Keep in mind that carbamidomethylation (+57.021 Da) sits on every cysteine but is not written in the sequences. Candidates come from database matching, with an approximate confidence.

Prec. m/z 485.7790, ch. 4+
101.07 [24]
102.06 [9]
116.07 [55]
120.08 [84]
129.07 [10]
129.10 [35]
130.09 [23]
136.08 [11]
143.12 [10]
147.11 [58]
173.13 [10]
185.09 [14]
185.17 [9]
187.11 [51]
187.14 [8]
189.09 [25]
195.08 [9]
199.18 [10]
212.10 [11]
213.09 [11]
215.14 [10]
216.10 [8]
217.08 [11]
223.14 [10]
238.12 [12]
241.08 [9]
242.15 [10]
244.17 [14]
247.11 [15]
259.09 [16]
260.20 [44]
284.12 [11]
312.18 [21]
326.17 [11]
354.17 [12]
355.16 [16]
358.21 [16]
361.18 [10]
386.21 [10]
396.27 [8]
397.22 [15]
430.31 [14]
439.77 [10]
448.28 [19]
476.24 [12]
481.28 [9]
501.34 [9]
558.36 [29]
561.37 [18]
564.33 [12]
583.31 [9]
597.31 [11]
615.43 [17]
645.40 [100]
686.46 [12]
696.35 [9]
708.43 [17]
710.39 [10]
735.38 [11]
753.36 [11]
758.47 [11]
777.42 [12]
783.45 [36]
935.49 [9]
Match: EELPRAVGTQTLSGAGLLK - near certain, 99%
Mods: none; Molecular formula: C84H146N24O28; Monoisotopic mass: 1939.0738 Da; Error: +6.7 ppm; Protein's organism: Homo sapiens; Precursor neutral mass: 1939.087 Da
Peak annotations: Q immonium (101.07) | a1 (102.06) | y1-H2O (129.10) | y1-NH3 (130.09) | y1 (147.11) | y3++ (187.14) | int SGA (216.10) | b2-H2O (241.08) | int AGL (242.15) | b2 (259.09) | y2 (260.20) | b3-H2O (354.17) | int VGTQ (386.21) | y4 (430.31) | y5 (501.34) | y6 (558.36) | y12-H2O++ (564.33) | y7 (645.40) | y8 (758.47) | b7-H2O (777.42) | b9-H2O (935.49)

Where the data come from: The material is from Homo sapiens. The sample: material: colorectal tissue, microdissected cells (FFPE); clinical group: cancer. Protein digestion was performed with trypsin. Dissociation method: HCD.